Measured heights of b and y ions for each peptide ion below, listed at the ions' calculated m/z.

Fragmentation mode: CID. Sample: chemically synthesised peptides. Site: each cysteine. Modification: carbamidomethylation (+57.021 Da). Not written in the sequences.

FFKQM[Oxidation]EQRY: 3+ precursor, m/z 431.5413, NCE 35
182.081 284 y1+
212.123 1 b3++
276.152 3 b4++
295.144 18 b2+
298.145 1 y4++
338.182 3 y2+
349.670 5 b5++
414.191 13 b6++
423.239 24 b3+
435.692 1 y6++
466.241 11 y3+
478.221 1 b7++
499.740 78 y7++
551.298 13 b4+
556.271 999 b8++
573.274 50 y8++
595.283 3 y4+
698.333 2 b5+
742.319 1 y5+
998.472 1 y7+

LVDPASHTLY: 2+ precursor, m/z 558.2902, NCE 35
182.081 155 y1+
213.160 256 b2+
295.165 49 y2+
310.656 3 y5++
328.187 339 b3+
346.174 9 y6++
360.687 8 b7++
394.701 59 y7++
396.213 8 y3+
411.211 33 b8++
425.239 11 b4+
452.214 327 y8++
467.753 414 b9++
496.277 38 b5+
501.748 18 y9++
533.272 37 y4+
583.309 28 b6+
620.304 38 y5+
691.341 42 y6+
720.367 28 b7+
788.394 673 y7+
821.415 63 b8+
903.421 999 y8+
934.499 440 b9+
1002.489 18 y9+

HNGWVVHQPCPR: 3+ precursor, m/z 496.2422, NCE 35
155.069 5 b3++
175.119 4 y1+
216.605 3 y3++
248.109 8 b4++
252.109 94 b2+
265.131 31 y4++
272.172 46 y2+
297.643 4 b5++
309.131 5 b3+
329.160 12 y5++
347.177 5 b6++
397.690 219 y6++
415.706 332 b7++
432.202 15 y3+
447.224 26 y7++
479.736 759 b8++
496.758 1 y8++
528.262 10 b9++
529.255 999 y4+
589.798 27 y9++
594.278 103 b5+
608.277 19 b10++
618.309 197 y10++
656.804 5 b11++
657.314 249 y5+
675.330 501 y11++
693.347 282 b6+
794.373 116 y6+
830.406 111 b7+
893.441 25 y7+
958.464 16 b8+
992.509 9 y8+
1178.589 1 y9+